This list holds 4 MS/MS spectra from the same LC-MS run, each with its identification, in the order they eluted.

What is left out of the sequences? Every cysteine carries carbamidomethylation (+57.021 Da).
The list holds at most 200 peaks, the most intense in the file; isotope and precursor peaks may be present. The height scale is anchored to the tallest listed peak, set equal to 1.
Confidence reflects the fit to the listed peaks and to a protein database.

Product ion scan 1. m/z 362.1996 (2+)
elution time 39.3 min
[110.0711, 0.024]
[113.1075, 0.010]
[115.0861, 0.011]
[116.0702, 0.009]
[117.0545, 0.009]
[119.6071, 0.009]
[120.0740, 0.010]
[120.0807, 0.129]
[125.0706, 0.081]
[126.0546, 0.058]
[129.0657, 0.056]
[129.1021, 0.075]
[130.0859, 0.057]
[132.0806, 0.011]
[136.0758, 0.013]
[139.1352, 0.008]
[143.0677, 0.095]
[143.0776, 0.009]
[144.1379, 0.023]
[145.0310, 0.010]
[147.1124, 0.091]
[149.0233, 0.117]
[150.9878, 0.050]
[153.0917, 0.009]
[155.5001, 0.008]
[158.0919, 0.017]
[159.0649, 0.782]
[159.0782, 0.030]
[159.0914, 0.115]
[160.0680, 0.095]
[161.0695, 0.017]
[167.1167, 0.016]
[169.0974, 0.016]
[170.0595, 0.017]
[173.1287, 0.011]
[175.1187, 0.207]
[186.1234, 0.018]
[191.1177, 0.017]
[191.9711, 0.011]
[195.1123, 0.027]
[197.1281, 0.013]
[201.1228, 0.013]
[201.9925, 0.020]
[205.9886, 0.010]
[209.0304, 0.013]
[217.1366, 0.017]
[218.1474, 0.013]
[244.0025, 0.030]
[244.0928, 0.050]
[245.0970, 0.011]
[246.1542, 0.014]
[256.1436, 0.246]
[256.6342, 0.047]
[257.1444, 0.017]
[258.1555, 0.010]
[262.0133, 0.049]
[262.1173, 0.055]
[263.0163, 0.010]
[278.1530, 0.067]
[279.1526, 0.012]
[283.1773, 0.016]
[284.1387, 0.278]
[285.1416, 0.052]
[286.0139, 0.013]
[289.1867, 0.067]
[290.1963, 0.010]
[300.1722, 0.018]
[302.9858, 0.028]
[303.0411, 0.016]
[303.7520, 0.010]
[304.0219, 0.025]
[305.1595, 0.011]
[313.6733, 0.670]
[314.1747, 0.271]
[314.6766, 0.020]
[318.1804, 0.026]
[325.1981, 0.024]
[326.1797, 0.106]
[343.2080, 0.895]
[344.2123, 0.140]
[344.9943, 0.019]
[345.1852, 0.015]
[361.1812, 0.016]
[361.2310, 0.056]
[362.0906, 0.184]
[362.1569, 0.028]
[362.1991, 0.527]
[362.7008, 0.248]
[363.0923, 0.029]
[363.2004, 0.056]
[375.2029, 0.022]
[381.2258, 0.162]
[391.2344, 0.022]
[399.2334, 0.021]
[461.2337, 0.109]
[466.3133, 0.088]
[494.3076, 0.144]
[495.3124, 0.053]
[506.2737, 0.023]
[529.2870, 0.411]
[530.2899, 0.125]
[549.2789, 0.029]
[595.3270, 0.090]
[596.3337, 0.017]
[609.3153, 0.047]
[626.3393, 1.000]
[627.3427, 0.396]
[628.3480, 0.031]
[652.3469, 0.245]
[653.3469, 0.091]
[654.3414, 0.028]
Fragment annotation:
* 175.12 = y1
* 246.15 = y2
* 343.21 = y3
* 529.29 = y4
* 626.34 = y5
* 313.67 = y5++
* 195.11 = b2
* 549.28 = b5
* 158.09 = y1-NH3
* 325.20 = y3-H2O
* 326.18 = y3-NH3
* 256.63 = y4-NH3++
* 609.32 = y5-NH3
* 305.16 = y5-NH3++
* 167.12 = a2
* 362.20 = precursor++
* 169.10 = internal PA
* 256.14 = internal PW-CO
* 284.14 = internal PW
* 159.09 = Imm-W
* 257.14 = internal PW-CO M+1
* 285.14 = internal PW M+1
* 314.17 = y5++ M+1
* 314.68 = y5++ M+2
* 344.21 = y3 M+1
* 362.70 = precursor++ M+1
* 363.20 = precursor++ M+2
* 530.29 = y4 M+1
* 627.34 = y5 M+1
* 628.35 = y5 M+2
Best match: PPWPAR
Probability: 98%
Chemical formula: C35H50N10O7
Share of listed intensity explained: 60%
Protein match: Cytochrome P450 2U1 (CYP2U1, Q7Z449)

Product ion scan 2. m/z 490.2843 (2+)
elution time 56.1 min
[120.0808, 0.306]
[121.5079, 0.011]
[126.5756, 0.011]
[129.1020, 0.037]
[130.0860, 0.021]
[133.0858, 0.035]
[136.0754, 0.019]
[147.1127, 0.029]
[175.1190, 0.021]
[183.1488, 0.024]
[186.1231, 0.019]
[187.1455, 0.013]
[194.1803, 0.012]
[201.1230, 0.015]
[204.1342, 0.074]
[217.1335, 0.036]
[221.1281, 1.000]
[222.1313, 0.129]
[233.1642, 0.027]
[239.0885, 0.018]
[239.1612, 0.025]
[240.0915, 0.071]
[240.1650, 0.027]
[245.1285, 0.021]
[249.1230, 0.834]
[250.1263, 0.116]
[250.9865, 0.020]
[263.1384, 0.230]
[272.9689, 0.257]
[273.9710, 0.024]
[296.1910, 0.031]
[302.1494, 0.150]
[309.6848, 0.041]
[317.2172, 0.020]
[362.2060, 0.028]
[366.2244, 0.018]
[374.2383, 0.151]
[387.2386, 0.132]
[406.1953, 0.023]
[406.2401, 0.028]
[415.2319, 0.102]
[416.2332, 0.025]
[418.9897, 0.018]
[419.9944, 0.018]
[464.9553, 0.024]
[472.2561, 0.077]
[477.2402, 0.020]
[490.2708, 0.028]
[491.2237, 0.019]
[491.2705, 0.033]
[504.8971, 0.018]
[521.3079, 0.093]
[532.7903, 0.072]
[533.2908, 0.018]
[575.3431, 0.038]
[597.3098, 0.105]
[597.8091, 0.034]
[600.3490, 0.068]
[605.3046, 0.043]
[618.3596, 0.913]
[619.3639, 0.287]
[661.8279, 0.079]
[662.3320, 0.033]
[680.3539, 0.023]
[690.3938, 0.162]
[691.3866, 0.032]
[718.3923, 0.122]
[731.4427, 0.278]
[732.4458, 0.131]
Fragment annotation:
* 147.11 = y1
* 204.13 = y2
* 317.22 = y3
* 374.24 = y4
* 521.31 = y5
* 618.36 = y6
* 309.68 = y6++
* 731.44 = y7
* 366.22 = y7++
* 249.12 = b2
* 362.21 = b3
* 129.10 = y1-H2O
* 130.09 = y1-NH3
* 186.12 = y2-H2O
* 221.13 = a2
* 217.13 = internal PF-CO
* 245.13 = internal PF
* 302.15 = internal PFG
* 415.23 = internal IPFG
* 472.26 = internal PFGIG
* 120.08 = Imm-F
* 222.13 = a2 M+1
* 250.13 = b2 M+1
* 416.23 = internal IPFG M+1
* 619.36 = y6 M+1
* 732.45 = y7 M+1
Best match: TFIPFGIGK
Probability: 99%
Chemical formula: C49H74N10O11
Share of listed intensity explained: 70%
Protein match: Cytochrome P450 2U1 (CYP2U1, Q7Z449)

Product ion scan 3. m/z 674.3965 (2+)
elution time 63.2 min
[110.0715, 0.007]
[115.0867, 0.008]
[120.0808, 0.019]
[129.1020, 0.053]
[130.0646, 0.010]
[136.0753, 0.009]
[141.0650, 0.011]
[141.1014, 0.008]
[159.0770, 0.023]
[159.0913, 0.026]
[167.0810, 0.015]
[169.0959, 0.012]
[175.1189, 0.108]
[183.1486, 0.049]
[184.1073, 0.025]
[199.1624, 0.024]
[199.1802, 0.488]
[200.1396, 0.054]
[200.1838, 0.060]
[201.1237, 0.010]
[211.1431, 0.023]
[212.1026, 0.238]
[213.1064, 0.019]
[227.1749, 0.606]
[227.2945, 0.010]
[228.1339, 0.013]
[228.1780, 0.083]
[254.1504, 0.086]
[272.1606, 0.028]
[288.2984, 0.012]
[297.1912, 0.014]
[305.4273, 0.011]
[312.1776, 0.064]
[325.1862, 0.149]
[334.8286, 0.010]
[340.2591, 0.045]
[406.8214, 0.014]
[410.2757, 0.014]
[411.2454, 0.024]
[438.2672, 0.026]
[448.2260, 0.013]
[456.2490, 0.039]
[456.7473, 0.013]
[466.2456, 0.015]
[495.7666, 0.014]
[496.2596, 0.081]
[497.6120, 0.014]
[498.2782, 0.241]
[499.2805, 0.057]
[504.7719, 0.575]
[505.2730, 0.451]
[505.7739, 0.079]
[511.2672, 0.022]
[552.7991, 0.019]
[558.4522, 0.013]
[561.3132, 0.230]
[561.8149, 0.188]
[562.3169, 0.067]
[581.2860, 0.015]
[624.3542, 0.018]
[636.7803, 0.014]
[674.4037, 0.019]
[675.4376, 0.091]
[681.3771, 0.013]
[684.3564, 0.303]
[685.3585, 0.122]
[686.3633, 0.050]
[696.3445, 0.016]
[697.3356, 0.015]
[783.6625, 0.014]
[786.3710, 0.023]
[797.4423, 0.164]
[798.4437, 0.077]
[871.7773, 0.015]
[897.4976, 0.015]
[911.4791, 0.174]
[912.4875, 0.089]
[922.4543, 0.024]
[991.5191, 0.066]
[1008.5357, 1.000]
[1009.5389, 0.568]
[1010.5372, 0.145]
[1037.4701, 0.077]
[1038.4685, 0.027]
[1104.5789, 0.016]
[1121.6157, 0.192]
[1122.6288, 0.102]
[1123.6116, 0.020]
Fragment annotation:
* 175.12 = y1
* 312.18 = y2
* 411.25 = y3
* 498.28 = y4
* 684.36 = y5
* 797.44 = y6
* 911.48 = y7
* 456.25 = y7++
* 1008.54 = y8
* 504.77 = y8++
* 1121.62 = y9
* 561.31 = y9++
* 227.17 = b2
* 340.26 = b3
* 495.77 = y8-H2O++
* 496.26 = y8-NH3++
* 552.80 = y9-NH3++
* 199.18 = a2
* 183.15 = internal LP-CO
* 184.11 = internal PN-CO
* 200.14 = internal NL-CO
* 211.14 = internal LP
* 212.10 = internal PN
* 228.13 = internal NL
* 325.19 = internal LPN
* 438.27 = internal ILPN
* 511.27 = internal PNLW
* 110.07 = Imm-H
* 159.09 = Imm-W
* 200.18 = a2 M+1
* 213.11 = internal PN M+1
* 228.18 = b2 M+1
* 456.75 = y7++ M+1
* 499.28 = y4 M+1
* 505.27 = y8++ M+1
* 505.77 = y8++ M+2
* 561.81 = y9++ M+1
* 562.32 = y9++ M+2
* 685.36 = y5 M+1
* 686.36 = y5 M+2
* 798.44 = y6 M+1
* 912.49 = y7 M+1
* 1009.54 = y8 M+1
* 1010.54 = y8 M+2
* 1122.63 = y9 M+1
Best match: LILPNLWSVHR
Probability: 99%
Chemical formula: C64H102N18O14
Share of listed intensity explained: 88%
Protein match: Cytochrome P450 2U1 (CYP2U1, Q7Z449)

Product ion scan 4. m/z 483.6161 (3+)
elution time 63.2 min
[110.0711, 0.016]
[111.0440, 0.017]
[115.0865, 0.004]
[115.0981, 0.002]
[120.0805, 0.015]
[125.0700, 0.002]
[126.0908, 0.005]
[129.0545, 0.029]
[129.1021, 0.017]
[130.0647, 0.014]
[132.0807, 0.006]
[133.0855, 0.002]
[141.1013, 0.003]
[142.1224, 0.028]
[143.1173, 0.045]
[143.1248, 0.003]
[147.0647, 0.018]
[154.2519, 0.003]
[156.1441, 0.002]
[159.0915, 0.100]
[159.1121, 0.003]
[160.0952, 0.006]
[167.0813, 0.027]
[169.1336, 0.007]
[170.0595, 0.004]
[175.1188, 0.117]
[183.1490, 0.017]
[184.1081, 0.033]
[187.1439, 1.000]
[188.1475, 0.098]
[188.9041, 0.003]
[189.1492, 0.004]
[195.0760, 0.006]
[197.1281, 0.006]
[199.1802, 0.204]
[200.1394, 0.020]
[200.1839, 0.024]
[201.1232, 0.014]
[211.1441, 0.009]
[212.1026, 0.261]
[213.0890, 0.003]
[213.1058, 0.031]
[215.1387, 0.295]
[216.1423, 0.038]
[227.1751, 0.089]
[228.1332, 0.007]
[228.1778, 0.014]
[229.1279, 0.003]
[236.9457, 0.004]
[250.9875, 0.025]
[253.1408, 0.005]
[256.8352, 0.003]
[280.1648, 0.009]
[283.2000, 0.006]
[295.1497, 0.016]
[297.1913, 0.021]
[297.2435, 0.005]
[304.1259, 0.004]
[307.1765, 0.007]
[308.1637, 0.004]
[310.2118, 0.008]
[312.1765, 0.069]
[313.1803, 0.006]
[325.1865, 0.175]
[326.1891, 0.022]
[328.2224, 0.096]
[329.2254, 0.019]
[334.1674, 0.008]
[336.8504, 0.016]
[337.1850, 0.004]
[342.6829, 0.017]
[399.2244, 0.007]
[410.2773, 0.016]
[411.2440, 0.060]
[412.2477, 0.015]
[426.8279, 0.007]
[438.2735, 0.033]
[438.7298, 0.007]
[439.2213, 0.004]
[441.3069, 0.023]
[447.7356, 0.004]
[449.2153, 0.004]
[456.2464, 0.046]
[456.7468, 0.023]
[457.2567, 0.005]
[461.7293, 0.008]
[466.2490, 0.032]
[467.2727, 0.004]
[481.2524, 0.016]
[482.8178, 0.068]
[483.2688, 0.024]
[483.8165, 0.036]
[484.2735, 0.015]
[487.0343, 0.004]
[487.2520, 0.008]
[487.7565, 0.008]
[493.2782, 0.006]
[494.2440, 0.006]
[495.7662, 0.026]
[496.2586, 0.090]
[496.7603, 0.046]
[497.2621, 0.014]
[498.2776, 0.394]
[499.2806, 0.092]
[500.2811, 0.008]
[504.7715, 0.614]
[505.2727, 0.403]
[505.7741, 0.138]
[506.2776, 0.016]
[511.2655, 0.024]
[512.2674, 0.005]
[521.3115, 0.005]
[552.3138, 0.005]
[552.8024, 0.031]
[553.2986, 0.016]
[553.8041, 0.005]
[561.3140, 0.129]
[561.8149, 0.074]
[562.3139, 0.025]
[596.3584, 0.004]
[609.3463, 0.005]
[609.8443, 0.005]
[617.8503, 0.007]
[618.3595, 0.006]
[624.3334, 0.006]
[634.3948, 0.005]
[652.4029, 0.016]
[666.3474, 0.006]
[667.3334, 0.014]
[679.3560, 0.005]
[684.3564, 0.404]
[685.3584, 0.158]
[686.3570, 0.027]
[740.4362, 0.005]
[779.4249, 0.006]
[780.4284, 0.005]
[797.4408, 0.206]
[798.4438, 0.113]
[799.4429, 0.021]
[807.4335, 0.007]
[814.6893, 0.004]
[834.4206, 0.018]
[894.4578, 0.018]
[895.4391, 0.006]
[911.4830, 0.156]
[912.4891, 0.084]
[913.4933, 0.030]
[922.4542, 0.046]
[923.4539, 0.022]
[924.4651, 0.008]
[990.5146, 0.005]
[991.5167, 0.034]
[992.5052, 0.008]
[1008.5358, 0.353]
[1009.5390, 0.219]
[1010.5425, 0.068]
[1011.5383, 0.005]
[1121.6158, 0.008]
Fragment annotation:
* 175.12 = y1
* 312.18 = y2
* 411.24 = y3
* 498.28 = y4
* 684.36 = y5
* 342.68 = y5++
* 797.44 = y6
* 399.22 = y6++
* 911.48 = y7
* 456.25 = y7++
* 1008.54 = y8
* 504.77 = y8++
* 1121.62 = y9
* 561.31 = y9++
* 617.85 = y10++
* 215.14 = b2
* 328.22 = b3
* 441.31 = b4
* 652.40 = b6
* 295.15 = y2-NH3
* 481.25 = y4-NH3
* 666.35 = y5-H2O
* 667.33 = y5-NH3
* 334.17 = y5-NH3++
* 779.42 = y6-H2O
* 894.46 = y7-NH3
* 447.74 = y7-NH3++
* 991.52 = y8-NH3
* 495.77 = y8-H2O++
* 496.26 = y8-NH3++
* 552.31 = y9-H2O++
* 552.80 = y9-NH3++
* 609.35 = y10-NH3++
* 197.13 = b2-H2O
* 310.21 = b3-H2O
* 634.39 = b6-H2O
* 187.14 = a2
* 183.15 = internal LP-CO
* 184.11 = internal PN-CO
* 199.18 = internal LI-CO
* 200.14 = internal NL-CO
* 211.14 = internal LP
* 212.10 = internal PN
* 227.18 = internal LI
* 228.13 = internal NL
* 325.19 = internal LPN
* 438.27 = internal ILPN
* 511.27 = internal PNLW
* 110.07 = Imm-H
* 159.09 = Imm-W
* 160.10 = Imm-W M+1
* 188.15 = a2 M+1
* 189.15 = a2 M+2
* 200.18 = internal LI-CO M+1
* 213.11 = internal PN M+1
* 216.14 = b2 M+1
* 228.18 = internal LI M+1
* 313.18 = y2 M+1
* 326.19 = internal LPN M+1
* 329.23 = b3 M+1
* 412.25 = y3 M+1
* 456.75 = y7++ M+1
* 496.76 = y8-NH3++ M+1
* 497.26 = y8-NH3++ M+2
* 499.28 = y4 M+1
* 500.28 = y4 M+2
* 505.27 = y8++ M+1
* 505.77 = y8++ M+2
* 506.28 = y8++ M+3
* 512.27 = internal PNLW M+1
* 561.81 = y9++ M+1
* 562.31 = y9++ M+2
* 609.84 = y10-NH3++ M+1
* 685.36 = y5 M+1
* 686.36 = y5 M+2
* 780.43 = y6-H2O M+1
* 798.44 = y6 M+1
* 799.44 = y6 M+2
* 912.49 = y7 M+1
* 913.49 = y7 M+2
* 1009.54 = y8 M+1
* 1010.54 = y8 M+2
* 1011.54 = y8 M+3
Best match: TLILPNLWSVHR
Probability: 99%
Chemical formula: C68H109N19O16
Share of listed intensity explained: 90%
Protein match: Cytochrome P450 2U1 (CYP2U1, Q7Z449)

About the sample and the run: Organism of origin: Homo sapiens. Fragmentation | HCD.